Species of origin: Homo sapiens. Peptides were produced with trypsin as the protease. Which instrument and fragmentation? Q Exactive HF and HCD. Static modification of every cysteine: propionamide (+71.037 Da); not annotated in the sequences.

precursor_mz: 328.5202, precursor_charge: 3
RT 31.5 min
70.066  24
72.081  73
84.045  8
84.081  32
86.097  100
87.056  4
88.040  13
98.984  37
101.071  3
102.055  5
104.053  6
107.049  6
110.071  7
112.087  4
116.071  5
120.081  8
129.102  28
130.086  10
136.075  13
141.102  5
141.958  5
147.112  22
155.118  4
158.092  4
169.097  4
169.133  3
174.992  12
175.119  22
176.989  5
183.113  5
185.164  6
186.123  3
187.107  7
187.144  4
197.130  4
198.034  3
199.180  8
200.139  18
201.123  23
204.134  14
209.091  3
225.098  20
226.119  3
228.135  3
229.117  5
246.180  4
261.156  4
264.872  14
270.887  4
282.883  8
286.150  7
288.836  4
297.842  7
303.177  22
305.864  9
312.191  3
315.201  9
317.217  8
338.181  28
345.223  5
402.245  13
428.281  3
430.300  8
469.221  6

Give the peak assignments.
175.119,y1
303.177,y2
402.245,y3
225.098,b2
338.181,b3
469.221,b4
158.092,y1-NH3
286.150,y2-NH3
200.139,internal VQ-CO
228.135,internal VQ
72.081,immonium V
84.045,immonium Q-NH3
86.097,immonium L/I
101.071,immonium Q
104.053,immonium M
110.071,immonium H
112.087,immonium R-NH3

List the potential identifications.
{"SHIMLVQR": "99%"}

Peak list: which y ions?
y1, y2 and y3.

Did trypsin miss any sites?
It has none.

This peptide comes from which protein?
N-terminal EF-hand calcium-binding protein 1 (NECAB1, Q8N987), residues 249 to 256.

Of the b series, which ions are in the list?
b2, b3 and b4.